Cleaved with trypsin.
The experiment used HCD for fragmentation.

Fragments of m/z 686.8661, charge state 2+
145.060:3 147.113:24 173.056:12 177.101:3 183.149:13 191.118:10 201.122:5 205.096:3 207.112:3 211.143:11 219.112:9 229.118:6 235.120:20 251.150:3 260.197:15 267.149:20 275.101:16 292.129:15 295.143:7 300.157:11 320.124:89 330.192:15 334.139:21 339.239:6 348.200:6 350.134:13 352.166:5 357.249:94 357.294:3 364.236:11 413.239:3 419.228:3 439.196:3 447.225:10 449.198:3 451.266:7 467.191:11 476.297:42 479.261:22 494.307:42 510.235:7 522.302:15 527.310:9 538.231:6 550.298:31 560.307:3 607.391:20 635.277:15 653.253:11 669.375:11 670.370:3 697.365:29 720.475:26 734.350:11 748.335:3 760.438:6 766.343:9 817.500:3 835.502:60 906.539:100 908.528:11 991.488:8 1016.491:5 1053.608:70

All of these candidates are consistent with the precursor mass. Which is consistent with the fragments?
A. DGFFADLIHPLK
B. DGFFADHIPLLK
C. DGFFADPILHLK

DGFFADLIHPLK, option A. Matched b and y ions: 17 for A, 12 for B and 12 for C.

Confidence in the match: 99%
Fragment annotation:
145.060	a2
147.113	y1
173.056	b2
177.101	int(GF-CO)
183.149	int(PL-CO)
191.118	int(FA-CO)
201.122	int(DL-CO)
205.096	int(GF)
211.143	int(PL)
219.112	int(FA)
229.118	int(DL)
235.120	int(HP)
251.150	int(IH)
260.197	y2
267.149	int(FF-CO)
292.129	a3
295.143	int(FF)
300.157	int(ADL)
320.124	b3
334.139	int(FAD)
339.239	y3-H2O
348.200	int(IHP)
352.166	int(GFF)
357.249	y3
364.236	int(LIH)
413.239	int(ADLI)
439.196	a4
447.225	int(FADL)
467.191	b4
476.297	y4-H2O
479.261	int(DLIH)
494.307	y4
510.235	a5
527.310	y9^2
538.231	b5
607.391	y5
653.253	b6
720.475	y6
748.335	b7-H2O
766.343	b7
817.500	y7-H2O
835.502	y7
906.539	y8
1016.491	b9
1053.608	y9